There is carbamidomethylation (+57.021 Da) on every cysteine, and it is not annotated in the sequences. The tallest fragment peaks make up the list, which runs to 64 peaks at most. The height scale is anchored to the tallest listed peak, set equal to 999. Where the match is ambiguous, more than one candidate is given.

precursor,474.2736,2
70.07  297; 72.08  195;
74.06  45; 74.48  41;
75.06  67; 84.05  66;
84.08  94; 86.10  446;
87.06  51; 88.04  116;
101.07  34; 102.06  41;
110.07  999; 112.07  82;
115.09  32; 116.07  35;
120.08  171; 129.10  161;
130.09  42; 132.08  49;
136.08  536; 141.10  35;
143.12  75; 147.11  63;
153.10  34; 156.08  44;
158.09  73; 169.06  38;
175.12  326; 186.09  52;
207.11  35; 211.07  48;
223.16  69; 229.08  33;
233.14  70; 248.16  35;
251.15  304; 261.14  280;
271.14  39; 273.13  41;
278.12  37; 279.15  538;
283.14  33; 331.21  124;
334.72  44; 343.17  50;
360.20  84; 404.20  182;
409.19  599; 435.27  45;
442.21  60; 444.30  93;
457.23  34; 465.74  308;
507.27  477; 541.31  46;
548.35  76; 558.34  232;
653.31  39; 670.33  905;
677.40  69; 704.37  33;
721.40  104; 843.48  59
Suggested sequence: NK(fo)EIFLR, unlikely or (fo)-NKEIFLR, unlikely
Observed mass: 946.533 Da
Explained peaks for the first candidate: y1+ at 175.12, y3+ at 435.27, y4+ at 548.35, y5+ at 677.40, b2+ at 271.14, y1-NH3+ at 158.09, a1+ at 87.06, immonium E-H2O at 84.05, immonium L/I at 86.10, immonium E at 102.06, immonium F at 120.08

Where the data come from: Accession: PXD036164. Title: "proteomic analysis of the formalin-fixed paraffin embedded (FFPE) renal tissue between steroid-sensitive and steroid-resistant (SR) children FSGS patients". This sample is of Homo sapiens origin. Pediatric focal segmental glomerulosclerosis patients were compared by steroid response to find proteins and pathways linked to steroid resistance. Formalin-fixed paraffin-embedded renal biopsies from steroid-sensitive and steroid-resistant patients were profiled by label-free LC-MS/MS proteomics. Recorded for this sample: material: kidney biopsy, formalin-fixed paraffin-embedded; clinical group: focal segmental glomerulosclerosis (children). The peptides come from proteins digested with trypsin. How were the spectra acquired? On Q Exactive HF, using HCD.